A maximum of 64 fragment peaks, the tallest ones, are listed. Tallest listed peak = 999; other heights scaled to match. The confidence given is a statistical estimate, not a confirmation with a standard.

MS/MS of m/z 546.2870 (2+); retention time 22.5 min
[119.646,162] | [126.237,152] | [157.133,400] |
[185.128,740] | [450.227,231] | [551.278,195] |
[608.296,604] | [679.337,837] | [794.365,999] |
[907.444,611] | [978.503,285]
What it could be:
1) LALDAGTTSSR (99%)
Calculated monoisotopic mass: 1090.5619 Da; Intensity explained: 89%; Bonds covered: 6 of 10; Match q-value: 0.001; Source protein: Glycerol kinase (glpK, A0A4P9C9B7); Organism: Eubacterium maltosivorans; Observed mass: 1090.559 Da; Termini: one end was not made by the enzyme
Peak annotations:
794.365 y8
679.337 y7
185.128 b2
907.444 y9
608.296 y6
157.133 a2
450.227 y4
551.278 y5

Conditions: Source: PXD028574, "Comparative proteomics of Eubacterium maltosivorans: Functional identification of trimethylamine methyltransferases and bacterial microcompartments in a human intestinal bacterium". The biological material was derived from Eubacterium maltosivorans. Cleaved with trypsin. Spectra were recorded on Orbitrap Exploris 480 using HCD fragmentation.